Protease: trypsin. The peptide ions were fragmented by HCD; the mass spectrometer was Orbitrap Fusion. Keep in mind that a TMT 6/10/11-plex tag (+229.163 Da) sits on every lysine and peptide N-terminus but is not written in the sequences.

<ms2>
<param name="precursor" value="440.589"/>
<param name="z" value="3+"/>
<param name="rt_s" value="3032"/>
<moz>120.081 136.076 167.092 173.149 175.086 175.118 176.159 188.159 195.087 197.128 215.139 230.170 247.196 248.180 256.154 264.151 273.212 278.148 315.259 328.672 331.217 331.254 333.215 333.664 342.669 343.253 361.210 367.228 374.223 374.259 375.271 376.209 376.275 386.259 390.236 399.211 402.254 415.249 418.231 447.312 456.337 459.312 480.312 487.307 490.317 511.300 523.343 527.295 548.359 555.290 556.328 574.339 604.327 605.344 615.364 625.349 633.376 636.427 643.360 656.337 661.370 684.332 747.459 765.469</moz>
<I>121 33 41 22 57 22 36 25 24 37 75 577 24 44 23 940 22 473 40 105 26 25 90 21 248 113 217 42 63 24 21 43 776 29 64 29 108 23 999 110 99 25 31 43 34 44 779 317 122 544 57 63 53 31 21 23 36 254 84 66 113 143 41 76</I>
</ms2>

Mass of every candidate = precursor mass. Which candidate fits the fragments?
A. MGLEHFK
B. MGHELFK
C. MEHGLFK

Best fit: B

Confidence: 99%
Fragment annotation: 376.28 -> y1 +K; 523.34 -> y2 +F; 636.43 -> y3 +L; 765.47 -> y4 +E; 361.21 -> b1 +M; 418.23 -> b2 +G; 555.29 -> b3 +H; 278.15 -> b3 2+; 684.33 -> b4 +E; 342.67 -> b4 2+; 399.21 -> b5 2+ +L; 747.46 -> y4-H2O; 333.66 -> b4-H2O 2+; 333.22 -> a1; 390.24 -> a2; 527.30 -> a3; 656.34 -> a4; 167.09 -> internal GH-CO; 195.09 -> internal GH; 120.08 -> imm F; 230.17 -> tag ion